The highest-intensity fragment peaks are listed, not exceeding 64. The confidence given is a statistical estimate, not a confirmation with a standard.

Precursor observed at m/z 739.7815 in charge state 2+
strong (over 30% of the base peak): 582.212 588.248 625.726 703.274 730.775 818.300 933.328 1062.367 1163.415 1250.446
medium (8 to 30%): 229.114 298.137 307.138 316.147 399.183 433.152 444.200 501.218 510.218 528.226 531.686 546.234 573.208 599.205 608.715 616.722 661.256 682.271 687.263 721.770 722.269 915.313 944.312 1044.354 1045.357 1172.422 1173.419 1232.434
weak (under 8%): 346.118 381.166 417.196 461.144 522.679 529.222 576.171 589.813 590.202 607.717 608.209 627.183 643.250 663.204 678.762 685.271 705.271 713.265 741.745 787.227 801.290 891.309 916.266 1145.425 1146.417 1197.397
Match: DLSTEDDDSGHC[+57.0215]K - 99%
Modifications: carbamidomethylation on C12
Mass error: -9.6 ppm
Backbone bonds with an ion: 11 of 12
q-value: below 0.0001
Observed mass: 1477.548 Da
Specificity: one end was not made by the enzyme
Ion assignments:
| m/z | ion |
|---|---|
| 625.726 | y11 2+ |
| 933.328 | y8 |
| 1062.367 | y9 |
| 1250.446 | y11 |
| 1163.415 | y10 |
| 818.300 | y7 |
| 588.248 | y5 |
| 582.212 | y10 2+ |
| 730.775 | parent-H2O 2+ |
| 703.274 | y6 |
| 399.183 | b4-H2O |
| 616.722 | y11-H2O 2+ |
| 682.271 | y12 2+ |
| 501.218 | y4 |
| 307.138 | y2 |
| 528.226 | b5-H2O |
| 531.686 | y9 2+ |
| 316.147 | b3 |
| 573.208 | y10-H2O 2+ |
| 1173.419 | b11 iso1 |
| 546.234 | b5 |
| 1044.354 | y9-H2O |
| 1172.422 | b11 |
| 229.114 | b2 |
| 1232.434 | y11-H2O |
| 433.152 | internal STED |
| 298.137 | b3-H2O |
| 444.200 | y3 |
| 661.256 | b6 |
| 915.313 | y8-H2O |
| 891.309 | b8 |
| 522.679 | y9-H2O 2+ |
| 346.118 | internal TED |
| 417.196 | b4 |
| 461.144 | internal TEDD |
| 685.271 | y6-H2O |
| 643.250 | b6-H2O |

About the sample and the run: Recorded for this sample: organism: Macaca fascicularis; material: sperm. Proteolytic enzyme: trypsin. Tandem mass spectra were obtained on timsTOF Pro.